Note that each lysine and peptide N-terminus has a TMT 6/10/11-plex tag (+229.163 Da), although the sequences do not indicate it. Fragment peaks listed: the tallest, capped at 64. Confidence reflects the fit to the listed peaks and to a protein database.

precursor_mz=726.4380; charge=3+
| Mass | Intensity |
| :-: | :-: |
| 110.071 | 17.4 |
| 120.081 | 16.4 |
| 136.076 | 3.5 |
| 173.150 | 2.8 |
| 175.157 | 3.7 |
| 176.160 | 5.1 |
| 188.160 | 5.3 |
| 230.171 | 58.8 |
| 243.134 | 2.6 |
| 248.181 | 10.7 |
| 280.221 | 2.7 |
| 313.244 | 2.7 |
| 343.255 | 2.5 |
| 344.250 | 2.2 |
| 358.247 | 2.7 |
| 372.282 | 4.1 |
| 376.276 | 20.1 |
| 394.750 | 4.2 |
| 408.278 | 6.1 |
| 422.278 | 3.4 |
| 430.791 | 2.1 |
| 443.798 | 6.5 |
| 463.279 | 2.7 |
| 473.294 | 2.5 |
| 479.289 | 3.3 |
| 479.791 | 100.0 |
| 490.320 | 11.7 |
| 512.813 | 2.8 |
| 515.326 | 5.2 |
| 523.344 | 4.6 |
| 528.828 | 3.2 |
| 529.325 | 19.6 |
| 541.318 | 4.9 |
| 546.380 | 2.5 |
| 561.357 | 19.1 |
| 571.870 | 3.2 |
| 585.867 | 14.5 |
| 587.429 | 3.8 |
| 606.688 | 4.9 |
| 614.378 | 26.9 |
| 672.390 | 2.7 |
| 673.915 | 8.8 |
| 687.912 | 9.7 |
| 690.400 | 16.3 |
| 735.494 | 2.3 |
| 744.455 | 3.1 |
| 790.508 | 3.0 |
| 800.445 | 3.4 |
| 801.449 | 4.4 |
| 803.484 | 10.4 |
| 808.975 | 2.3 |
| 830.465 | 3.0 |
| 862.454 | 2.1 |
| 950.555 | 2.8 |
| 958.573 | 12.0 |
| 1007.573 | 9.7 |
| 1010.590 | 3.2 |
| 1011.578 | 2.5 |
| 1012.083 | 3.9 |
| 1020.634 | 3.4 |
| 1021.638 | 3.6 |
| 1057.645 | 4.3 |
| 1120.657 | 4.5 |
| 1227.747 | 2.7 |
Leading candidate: KQQDVLGFLEANK (confident, 99%)
Modified residues: only the fixed ones; Calculated mass: 2176.2824 Da; Backbone bonds with an ion: 12 of 12; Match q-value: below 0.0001; Protein's organism: Homo sapiens; Neutral mass: 2176.292 Da
Peak annotations:
479.791 b4^2
230.171 intact tag
614.378 b7^2
376.276 y1
529.325 b5^2
561.357 y3
120.081 imm(F)
690.400 y4
585.867 b6^2
958.573 b4
490.320 y2
803.484 y5
687.912 b8^2
1007.573 y7
1120.657 y8
1057.645 b5
587.429 b1
422.278 b3^2
744.455 b9^2
950.555 y6
1227.747 b7
358.247 b2^2
672.390 y4-H2O
243.134 int LE
473.294 y2-NH3
808.975 b10^2

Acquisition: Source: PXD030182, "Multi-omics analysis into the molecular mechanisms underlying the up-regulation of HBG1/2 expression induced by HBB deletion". The material is from Homo sapiens. Digestion was done with trypsin. Mass spectrometer: LTQ Orbitrap. Fragmentation method: HCD.